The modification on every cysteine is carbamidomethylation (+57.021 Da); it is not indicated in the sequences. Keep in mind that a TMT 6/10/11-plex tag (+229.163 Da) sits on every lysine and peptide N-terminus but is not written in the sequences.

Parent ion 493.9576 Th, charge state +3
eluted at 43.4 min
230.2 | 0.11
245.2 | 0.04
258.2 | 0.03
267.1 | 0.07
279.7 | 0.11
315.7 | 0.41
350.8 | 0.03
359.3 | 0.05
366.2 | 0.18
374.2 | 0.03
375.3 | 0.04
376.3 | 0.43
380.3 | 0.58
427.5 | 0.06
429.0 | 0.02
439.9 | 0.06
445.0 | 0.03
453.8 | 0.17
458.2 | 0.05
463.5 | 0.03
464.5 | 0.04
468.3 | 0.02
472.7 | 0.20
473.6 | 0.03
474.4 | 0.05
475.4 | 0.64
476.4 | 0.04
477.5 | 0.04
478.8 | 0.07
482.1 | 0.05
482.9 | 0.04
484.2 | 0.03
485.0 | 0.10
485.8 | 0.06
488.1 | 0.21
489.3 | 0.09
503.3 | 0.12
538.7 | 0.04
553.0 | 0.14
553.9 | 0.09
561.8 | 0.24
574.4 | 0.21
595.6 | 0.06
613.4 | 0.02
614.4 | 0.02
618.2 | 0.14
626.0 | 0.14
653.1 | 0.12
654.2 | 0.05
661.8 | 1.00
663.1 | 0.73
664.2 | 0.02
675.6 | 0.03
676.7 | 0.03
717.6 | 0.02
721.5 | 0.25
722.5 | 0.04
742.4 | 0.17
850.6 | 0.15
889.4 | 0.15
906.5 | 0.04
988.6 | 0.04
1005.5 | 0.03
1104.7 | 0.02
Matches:
#1 ERDEFVVK, probability 99%
Modifications: only the fixed ones
Backbone bonds with an ion: 7 of 7
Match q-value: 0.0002
Protein: Glutamine and serine-rich protein 1 (QSER1, Q2KHR3)
Order not shown by the fragments: none
Ion assignments:
258.2 b2++
315.7 b3++
376.3 y1
380.3 b4++
453.8 b5++
475.4 y2
476.4 y2 iso1
488.1 p-H2O+++
503.3 b6++
553.0 b7++
561.8 y7++
574.4 y3
613.4 b3-NH3
721.5 y4
722.5 y4 iso1
742.4 b4-NH3
850.6 y5
889.4 b5-NH3
906.5 b5
1005.5 b6

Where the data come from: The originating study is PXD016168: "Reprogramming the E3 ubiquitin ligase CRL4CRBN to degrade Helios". Taxonomy: Homo sapiens. Experimental condition: run type: fraction series; strain: Jurkat; material: cells; health: T-cell acute lymphoblastic leukemia cell line; time: 4 hours; tmt channels: vehicle (DMSO) x3, ALV1 1 µM, ALV2 1 µM; fraction: 15. The proteins had been digested by trypsin. Mass spectrometer: Orbitrap Fusion Lumos. Fragmentation method: CID. Low-resolution MS/MS; allow 0.5 m/z on fragment masses.